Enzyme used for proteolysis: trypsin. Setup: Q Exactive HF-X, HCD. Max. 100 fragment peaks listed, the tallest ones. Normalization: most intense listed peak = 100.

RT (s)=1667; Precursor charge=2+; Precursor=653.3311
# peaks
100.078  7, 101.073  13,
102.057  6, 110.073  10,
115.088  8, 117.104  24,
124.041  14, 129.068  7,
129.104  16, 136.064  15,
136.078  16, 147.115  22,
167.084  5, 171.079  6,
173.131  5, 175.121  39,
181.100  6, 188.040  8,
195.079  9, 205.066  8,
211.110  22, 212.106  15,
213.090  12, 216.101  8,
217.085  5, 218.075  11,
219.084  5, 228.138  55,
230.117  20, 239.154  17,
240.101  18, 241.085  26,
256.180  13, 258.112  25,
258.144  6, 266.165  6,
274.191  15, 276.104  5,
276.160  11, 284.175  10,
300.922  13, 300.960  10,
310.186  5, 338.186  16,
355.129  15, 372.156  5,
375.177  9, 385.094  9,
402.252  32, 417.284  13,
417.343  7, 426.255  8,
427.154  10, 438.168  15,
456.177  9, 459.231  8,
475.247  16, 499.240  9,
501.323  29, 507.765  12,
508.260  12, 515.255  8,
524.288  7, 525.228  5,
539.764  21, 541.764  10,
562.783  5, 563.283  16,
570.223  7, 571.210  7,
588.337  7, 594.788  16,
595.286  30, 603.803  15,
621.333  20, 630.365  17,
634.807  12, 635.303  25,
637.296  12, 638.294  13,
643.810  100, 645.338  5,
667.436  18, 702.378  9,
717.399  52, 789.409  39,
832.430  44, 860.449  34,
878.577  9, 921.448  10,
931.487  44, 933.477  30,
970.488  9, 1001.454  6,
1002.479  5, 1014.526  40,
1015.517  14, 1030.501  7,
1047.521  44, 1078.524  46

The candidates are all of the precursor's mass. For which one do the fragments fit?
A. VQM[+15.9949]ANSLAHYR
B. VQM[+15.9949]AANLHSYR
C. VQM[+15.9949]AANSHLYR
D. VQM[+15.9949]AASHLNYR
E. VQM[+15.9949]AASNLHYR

E: VQM[+15.9949]AASNLHYR. The b and y ions that match come to 9 for A, 9 for B, 10 for C, 10 for D and 12 for E.

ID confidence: 0.99
Identified fragments: {"101.073": "immonium Q", "110.073": "immonium H", "136.078": "immonium Y", "175.121": "y1+", "211.110": "b2-NH3+", "212.106": "int. AAS-H2O", "228.138": "b2+", "230.117": "int. AAS", "338.186": "y2+", "375.177": "b3+", "475.247": "y3+", "499.240": "b5-H2O+", "507.765": "y9-CH4SO++", "539.764": "y9++", "588.337": "y4+", "594.788": "y10-H2O++", "595.286": "y10-NH3++", "603.803": "y10++", "621.333": "precursor-CH4SO++", "702.378": "y5+", "789.409": "y6+", "860.449": "y7+", "931.487": "y8+", "1014.526": "y9-CH4SO+", "1078.524": "y9+"}